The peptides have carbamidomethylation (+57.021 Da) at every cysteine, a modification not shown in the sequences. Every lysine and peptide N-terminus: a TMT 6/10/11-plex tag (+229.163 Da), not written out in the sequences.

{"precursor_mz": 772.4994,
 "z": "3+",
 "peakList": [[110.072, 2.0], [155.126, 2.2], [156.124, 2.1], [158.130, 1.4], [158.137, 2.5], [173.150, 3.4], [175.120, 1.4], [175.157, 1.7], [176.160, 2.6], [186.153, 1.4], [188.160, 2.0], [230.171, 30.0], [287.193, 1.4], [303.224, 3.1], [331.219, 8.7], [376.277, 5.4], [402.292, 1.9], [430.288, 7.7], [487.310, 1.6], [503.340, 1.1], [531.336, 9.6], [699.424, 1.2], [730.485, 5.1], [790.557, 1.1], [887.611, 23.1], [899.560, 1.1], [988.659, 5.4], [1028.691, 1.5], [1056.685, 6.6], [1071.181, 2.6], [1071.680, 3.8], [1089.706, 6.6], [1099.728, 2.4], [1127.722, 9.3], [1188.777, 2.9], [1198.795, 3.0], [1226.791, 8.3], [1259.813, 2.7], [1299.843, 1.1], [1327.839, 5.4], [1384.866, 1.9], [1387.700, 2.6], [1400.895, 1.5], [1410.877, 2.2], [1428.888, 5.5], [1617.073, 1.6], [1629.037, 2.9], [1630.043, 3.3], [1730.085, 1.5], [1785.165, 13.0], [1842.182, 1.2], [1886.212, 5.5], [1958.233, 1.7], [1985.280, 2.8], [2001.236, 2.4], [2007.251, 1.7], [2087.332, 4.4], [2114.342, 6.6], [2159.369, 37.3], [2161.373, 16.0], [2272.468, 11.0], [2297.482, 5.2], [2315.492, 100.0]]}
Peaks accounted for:
376.277,y1 +K
790.557,y3 +GK
887.611,y4 +P
988.659,y5 +T
1089.706,y6 +T
1188.777,y7 +V
1259.813,y8 +A
1617.073,y9 +K
1785.165,y11 +PA
1886.212,y12 +T
1985.280,y13 +V
331.219,b1 +T
430.288,b2 +V
531.336,b3 +T
699.424,b5 +PA
1056.685,b6 +K
1127.722,b7 +A
1226.791,b8 +V
1327.839,b9 +T
1428.888,b10 +T
1410.877,b10-H2O
303.224,a1
402.292,a2
503.340,a3
1028.691,a6
1099.728,a7
1198.795,a8
1299.843,a9
1400.895,a10
2315.492,precursor
230.171,whole tag
Top candidate: TVTPAKAVTTPGKK
Match confidence: confident, 99%
Modified residues: only the fixed ones
Formula: C94[13C]16H191N21[15N]4O27
Monoisotopic mass: 2314.4759 Da
Explained intensity: 67%
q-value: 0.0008
Organism: Homo sapiens
Measured neutral mass: 2314.476 Da

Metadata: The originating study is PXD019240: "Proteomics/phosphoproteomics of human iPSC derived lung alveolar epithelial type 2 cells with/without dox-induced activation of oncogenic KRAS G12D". Sample organism: Homo sapiens. Recorded for this sample: strain: iPSC line with NKX2-1 GFP and SFTPC tdTomato reporters; material: iPSC-derived alveolar epithelial type 2 cells; genotype: doxycycline-inducible KRAS G12D in AAVS1; extract: whole proteome; tmt mix: doxycycline vs vehicle. The proteins had been digested by trypsin. Instrument used: Q Exactive HF-X. Note that fragments of known charge are reported as if singly charged.